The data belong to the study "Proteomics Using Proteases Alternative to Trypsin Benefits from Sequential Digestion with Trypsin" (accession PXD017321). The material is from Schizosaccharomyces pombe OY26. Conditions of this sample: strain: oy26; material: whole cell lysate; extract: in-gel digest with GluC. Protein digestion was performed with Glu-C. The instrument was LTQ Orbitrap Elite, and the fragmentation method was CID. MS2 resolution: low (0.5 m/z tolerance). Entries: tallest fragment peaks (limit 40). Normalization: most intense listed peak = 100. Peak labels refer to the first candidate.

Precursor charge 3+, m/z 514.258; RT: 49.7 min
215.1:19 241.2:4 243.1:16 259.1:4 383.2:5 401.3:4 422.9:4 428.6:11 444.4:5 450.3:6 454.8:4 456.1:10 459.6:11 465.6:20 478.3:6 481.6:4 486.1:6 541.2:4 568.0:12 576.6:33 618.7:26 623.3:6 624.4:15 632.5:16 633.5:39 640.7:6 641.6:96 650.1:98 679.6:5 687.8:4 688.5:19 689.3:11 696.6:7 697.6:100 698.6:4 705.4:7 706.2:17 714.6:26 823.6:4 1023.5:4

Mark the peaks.
428.6 = y7^2 | 650.1 = y11^2 | 714.6 = y12^2 | 243.1 = b2 | 444.4 = b8^2 | 576.6 = b10^2 | 633.5 = b11^2 | 697.6 = b12^2 | 465.6 = b12^3 | 259.1 = y2-17 | 705.4 = y12-18^2 | 568.0 = b10-18^2 | 624.4 = b11-18^2 | 688.5 = b12-18^2 | 215.1 = a2

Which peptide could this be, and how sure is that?
IESLKDSNHQLQE (0.99)

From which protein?
Nucleoporin nup211 (nup211, O74424), residues 1460 to 1472.